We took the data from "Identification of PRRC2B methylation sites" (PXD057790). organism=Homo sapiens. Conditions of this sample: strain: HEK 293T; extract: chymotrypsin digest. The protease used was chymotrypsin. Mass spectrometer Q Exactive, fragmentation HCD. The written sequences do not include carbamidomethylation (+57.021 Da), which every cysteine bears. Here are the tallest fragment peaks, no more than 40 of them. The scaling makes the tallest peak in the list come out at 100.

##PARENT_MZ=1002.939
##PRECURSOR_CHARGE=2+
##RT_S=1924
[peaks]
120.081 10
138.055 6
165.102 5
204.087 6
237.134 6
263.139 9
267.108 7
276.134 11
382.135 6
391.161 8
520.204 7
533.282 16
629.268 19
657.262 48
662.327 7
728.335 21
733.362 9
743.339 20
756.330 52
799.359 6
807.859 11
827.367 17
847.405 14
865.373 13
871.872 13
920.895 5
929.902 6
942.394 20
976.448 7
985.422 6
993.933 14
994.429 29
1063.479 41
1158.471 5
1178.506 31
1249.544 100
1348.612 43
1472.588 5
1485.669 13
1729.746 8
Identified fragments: y2 = 263.139; y4 = 533.282; y5 = 662.327; y6 = 733.362; y7 = 847.405; y8 = 976.448; y9 = 1063.479; y10 = 1178.506; y11 = 1249.544; y12 = 1348.612; y13 = 1485.669; y13^2 = 743.339; y14^2 = 807.859; y15 = 1729.746; y15^2 = 865.373; b2 = 276.134; b3 = 391.161; b4 = 520.204; b5 = 657.262; b6 = 756.330; b7 = 827.367; b8 = 942.394; b10 = 1158.471; b13 = 1472.588; b15^2 = 871.872; y16-NH3^2 = 920.895; a5 = 629.268; a6 = 728.335; p-H2O^2 = 993.933; p-NH3^2 = 994.429; internal HV = 237.134; internal EH = 267.108; internal DEH = 382.135; immonium F = 120.081
Putative peptide: FQDEHVADSENAENRPF
Assignment confidence: 99%
Mods: none
Share of listed intensity explained: 95%
Protein: Protein PRRC2B (PRRC2B, Q5JSZ5)
Protein positions: 1283-1299
Measured neutral mass: 2003.863 Da
Order not shown by the fragments: F1-Q2, N14-R15, P16-F17